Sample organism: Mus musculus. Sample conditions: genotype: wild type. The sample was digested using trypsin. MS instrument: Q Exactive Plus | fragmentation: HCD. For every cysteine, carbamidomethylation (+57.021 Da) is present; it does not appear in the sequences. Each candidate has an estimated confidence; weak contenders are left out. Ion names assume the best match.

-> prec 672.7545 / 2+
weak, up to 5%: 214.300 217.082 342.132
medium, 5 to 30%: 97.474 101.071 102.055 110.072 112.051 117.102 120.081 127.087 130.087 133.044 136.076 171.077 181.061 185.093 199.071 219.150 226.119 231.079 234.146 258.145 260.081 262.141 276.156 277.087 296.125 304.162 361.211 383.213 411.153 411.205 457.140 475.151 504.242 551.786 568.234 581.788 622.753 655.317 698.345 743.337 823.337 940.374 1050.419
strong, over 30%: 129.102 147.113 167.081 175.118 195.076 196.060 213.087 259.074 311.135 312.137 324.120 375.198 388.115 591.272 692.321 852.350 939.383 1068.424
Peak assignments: 102.055 (a1) | 133.044 (imm(C(cam))) | 175.118 (y1) | 199.071 (internal-ES-H2O) | 213.087 (b2-CH4SO) | 217.082 (internal-ES) | 259.074 (b2-H2O) | 277.087 (b2) | 304.162 (y2) | 342.132 (b3-CH4SO) | 375.198 (y3) | 388.115 (b3-H2O) | 475.151 (b4-H2O) | 504.242 (y4) | 591.272 (y5) | 692.321 (y6) | 852.350 (y7) | 939.383 (y8) | 1050.419 (y9-H2O) | 1068.424 (y9)
Candidate: EM[Oxidation]ESCTSEAER (prob. 0.99)
Formula: C49H81N15O25S2
Theoretical neutral mass: 1343.4969 Da
Mass error: -1.9 ppm
Explained intensity: 54%
Bonds covered: 9 of 10
Taxon: Mus musculus
Order not shown by the fragments: E1-M2